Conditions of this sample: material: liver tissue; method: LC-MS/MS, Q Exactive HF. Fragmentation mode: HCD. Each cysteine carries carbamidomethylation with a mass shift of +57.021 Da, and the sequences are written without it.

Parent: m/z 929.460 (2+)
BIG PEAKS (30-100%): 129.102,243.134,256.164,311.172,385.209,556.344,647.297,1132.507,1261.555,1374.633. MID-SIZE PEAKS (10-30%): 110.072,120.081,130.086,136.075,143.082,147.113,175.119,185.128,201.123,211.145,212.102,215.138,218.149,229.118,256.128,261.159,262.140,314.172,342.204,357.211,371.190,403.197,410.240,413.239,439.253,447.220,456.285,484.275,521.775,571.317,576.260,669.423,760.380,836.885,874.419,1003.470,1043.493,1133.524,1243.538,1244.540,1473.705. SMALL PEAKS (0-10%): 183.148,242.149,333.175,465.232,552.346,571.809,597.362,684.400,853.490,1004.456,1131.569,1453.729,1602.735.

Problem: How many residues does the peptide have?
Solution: The peptide is 17 residues long.

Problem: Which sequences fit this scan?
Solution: AALEVLEEENLAENADK - near certain, 99%

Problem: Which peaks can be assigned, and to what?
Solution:
129.102,y1-H2O
130.086,y1-NH3
143.082,b2
147.113,y1
185.128,int AL
201.123,int EV-CO
215.138,int LE-CO
229.118,int EV
243.134,int LE
256.164,b3
262.140,y2
314.172,int ALE
333.175,y3
342.204,int LEV
357.211,a4
385.209,b4
413.239,int ALEV
447.220,y4
484.275,b5
576.260,y5
597.362,b6
647.297,y6
760.380,y7
874.419,y8
1003.470,y9
1132.507,y10
1243.538,y11-H2O
1244.540,y11-NH3
1261.555,y11
1374.633,y12
1473.705,y13
1602.735,y14